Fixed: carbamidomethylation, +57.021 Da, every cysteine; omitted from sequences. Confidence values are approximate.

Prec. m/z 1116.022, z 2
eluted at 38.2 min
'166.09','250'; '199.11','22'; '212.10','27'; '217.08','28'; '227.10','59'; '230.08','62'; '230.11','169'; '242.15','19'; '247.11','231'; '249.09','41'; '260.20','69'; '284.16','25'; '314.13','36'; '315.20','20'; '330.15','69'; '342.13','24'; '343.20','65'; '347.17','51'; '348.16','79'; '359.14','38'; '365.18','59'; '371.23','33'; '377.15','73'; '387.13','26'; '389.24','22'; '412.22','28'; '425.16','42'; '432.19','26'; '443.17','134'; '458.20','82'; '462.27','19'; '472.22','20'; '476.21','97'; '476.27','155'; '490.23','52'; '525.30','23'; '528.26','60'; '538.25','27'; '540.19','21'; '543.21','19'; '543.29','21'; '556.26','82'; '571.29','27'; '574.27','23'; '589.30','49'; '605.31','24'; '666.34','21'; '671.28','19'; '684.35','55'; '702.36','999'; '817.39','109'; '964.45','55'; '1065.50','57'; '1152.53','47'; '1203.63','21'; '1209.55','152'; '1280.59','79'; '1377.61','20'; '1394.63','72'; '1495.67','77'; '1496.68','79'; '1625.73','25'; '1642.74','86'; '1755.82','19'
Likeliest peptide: VM[+15.9949]TQIFTNAGSTFDPESELK (confidence 0.99)
Mods: oxidation on M2; Chemical formula: C97H151N23O35S; Intensity explained: 83%; Cleavages seen: 17 of 19; Protein match: Peptidase families S8 and S53, subtilisin, kexin, sedolisin (Fjoh_1190, A5FKP7); Position in protein: 220-239; Taxon: Flavobacterium johnsoniae; Precursor neutral mass: 2230.029 Da; Order taken from the database: V1-M2, L19-K20
Fragment ions: 199.11 -> int PE-CO, 212.10 -> int TQ-H2O, 217.08 -> int ES, 227.10 -> int PE, 230.11 -> int TQ, 242.15 -> int QI, 247.11 -> b2, 249.09 -> int M[+15.9949]T, 260.20 -> y2, 284.16 -> b3-CH4SO, 314.13 -> int PES, 330.15 -> b3-H2O, 342.13 -> int DPE, 343.20 -> int TQI, 348.16 -> b3, 359.14 -> int M[+15.9949]TQ-H2O, 371.23 -> y3-H2O, 377.15 -> int M[+15.9949]TQ, 389.24 -> y3, 412.22 -> b4-CH4SO, 443.17 -> int PESE, 458.20 -> b4-H2O, 476.21 -> b4, 476.27 -> y4, 490.23 -> int M[+15.9949]TQI, 525.30 -> b5-CH4SO, 556.26 -> int PESEL, 571.29 -> b5-H2O, 589.30 -> b5, 605.31 -> y5, 684.35 -> y6-H2O, 702.36 -> y6, 817.39 -> y7, 964.45 -> y8, 1065.50 -> y9, 1152.53 -> y10, 1209.55 -> y11, 1280.59 -> y12, 1377.61 -> y13-NH3, 1394.63 -> y13, 1495.67 -> y14, 1496.68 -> y14+i, 1625.73 -> y15-NH3, 1642.74 -> y15, 1755.82 -> y16

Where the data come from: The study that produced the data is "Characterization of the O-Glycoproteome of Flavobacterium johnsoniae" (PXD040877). Source organism: Flavobacterium johnsoniae UW101. Experimental condition: strain: UW101; material: soluble fraction; extract: SDS-PAGE gel bands, trypsin digest. The digest was prepared with trypsin. Spectrometer: Orbitrap Fusion Lumos.